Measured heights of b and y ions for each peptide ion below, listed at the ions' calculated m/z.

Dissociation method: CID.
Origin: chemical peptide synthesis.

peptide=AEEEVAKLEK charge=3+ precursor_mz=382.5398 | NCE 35
[
201.087: 0.140 "b2"
259.171: 0.010 "y4²⁺"
344.224: 0.030 "y6²⁺"
408.745: 0.020 "y7²⁺"
473.266: 1.000 "y8²⁺"
537.787: 0.180 "y9²⁺"
588.372: 0.010 "y5"
]

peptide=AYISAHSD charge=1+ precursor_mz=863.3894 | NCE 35
[
358.136: 0.310 "y3"
429.173: 0.090 "y4"
435.224: 0.010 "b4"
506.261: 0.050 "b5"
516.205: 0.250 "y5"
629.289: 0.140 "y6"
643.320: 1.000 "b6"
730.352: 0.740 "b7"
792.352: 0.050 "y7"
]

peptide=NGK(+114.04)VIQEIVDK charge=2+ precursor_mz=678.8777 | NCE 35
[
262.140: 0.160 "y2"
361.208: 0.200 "y3"
414.210: 0.440 "b3"
422.742: 0.020 "y7²⁺"
474.292: 0.160 "y4"
498.777: 0.010 "b8²⁺"
513.278: 0.340 "b4"
593.346: 0.480 "y9²⁺"
603.335: 0.240 "y5"
605.825: 0.030 "b10²⁺"
621.856: 0.790 "y10²⁺"
626.362: 0.220 "b5"
731.393: 0.440 "y6"
754.421: 0.080 "b6"
844.477: 0.850 "y7"
883.463: 0.080 "b7"
943.546: 1.000 "y8"
996.547: 0.200 "b8"
1095.616: 0.200 "b9"
1210.643: 0.120 "b10"
]

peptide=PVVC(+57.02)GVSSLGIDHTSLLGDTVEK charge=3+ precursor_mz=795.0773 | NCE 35
[
296.197: 0.050 "b3"
375.224: 0.010 "y3"
456.228: 0.050 "b4"
476.271: 0.090 "y4"
513.249: 0.040 "b5"
531.787: 0.020 "y10²⁺"
591.298: 0.060 "y5"
600.317: 0.070 "y11²⁺"
612.317: 0.070 "b6"
648.320: 0.090 "y6"
657.830: 0.030 "y12²⁺"
661.332: 0.040 "b13²⁺"
699.349: 0.020 "b7"
711.856: 0.150 "b14²⁺"
714.372: 0.040 "y13²⁺"
742.883: 0.110 "y14²⁺"
755.372: 0.070 "b15²⁺"
761.404: 0.110 "y7"
786.381: 0.180 "b8"
811.914: 0.040 "b16²⁺"
842.941: 0.100 "y16²⁺"
868.456: 0.050 "b17²⁺"
874.488: 0.040 "y8"
886.457: 0.260 "y17²⁺"
896.967: 0.040 "b18²⁺"
899.466: 0.050 "b9"
935.991: 0.080 "y18²⁺"
954.480: 0.150 "b19²⁺"
956.487: 0.050 "b10"
961.520: 0.110 "y9"
964.502: 0.410 "y19²⁺"
1005.004: 0.030 "b20²⁺"
1044.518: 0.570 "y20²⁺"
1054.538: 0.040 "b21²⁺"
1062.568: 0.080 "y10"
1069.571: 0.040 "b11"
1094.052: 1.000 "y21²⁺"
1119.060: 0.090 "b22²⁺"
1143.586: 0.090 "y22²⁺"
1184.598: 0.040 "b12"
1199.627: 0.030 "y11"
1314.654: 0.030 "y12"
1427.738: 0.010 "y13"
1484.759: 0.020 "y14"
]

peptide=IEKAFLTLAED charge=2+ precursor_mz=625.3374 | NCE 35
[
243.134: 0.230 "b2"
263.087: 0.150 "y2"
295.171: 0.020 "b5²⁺"
334.124: 0.170 "y3"
371.229: 0.210 "b3"
442.266: 0.130 "b4"
447.209: 0.300 "y4"
458.779: 0.100 "b8²⁺"
494.297: 1.000 "b9²⁺"
504.274: 0.060 "y9²⁺"
548.256: 0.590 "y5"
558.819: 0.550 "b10²⁺"
568.795: 0.100 "y10²⁺"
589.334: 0.430 "b5"
661.340: 0.310 "y6"
702.419: 0.750 "b6"
803.466: 0.550 "b7"
808.409: 0.120 "y7"
879.446: 0.200 "y8"
916.550: 0.500 "b8"
987.587: 0.670 "b9"
1007.541: 0.460 "y9"
1116.630: 0.030 "b10"
1136.583: 0.050 "y10"
]

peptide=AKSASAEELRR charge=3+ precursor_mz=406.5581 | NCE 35
[
175.119: 0.010 "y1"
200.139: 0.050 "b2"
222.656: 0.040 "y3²⁺"
287.171: 0.030 "b3"
387.217: 0.020 "y6²⁺"
387.685: 0.020 "b8²⁺"
430.733: 0.020 "y7²⁺"
466.251: 0.100 "y8²⁺"
509.767: 1.000 "y9²⁺"
573.347: 0.010 "y4"
]

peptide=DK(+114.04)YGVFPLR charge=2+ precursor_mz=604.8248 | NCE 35
[
175.119: 0.030 "y1"
288.203: 0.030 "y2"
289.632: 0.010 "b4²⁺"
358.172: 0.280 "b2"
385.256: 0.650 "y3"
461.227: 0.010 "b7²⁺"
517.769: 0.020 "b8²⁺"
521.235: 0.440 "b3"
532.324: 0.990 "y4"
547.311: 0.620 "y8²⁺"
578.257: 0.090 "b4"
631.393: 0.120 "y5"
677.325: 0.560 "b5"
688.414: 0.790 "y6"
824.394: 0.430 "b6"
851.477: 1.000 "y7"
921.446: 0.020 "b7"
1034.531: 0.080 "b8"
]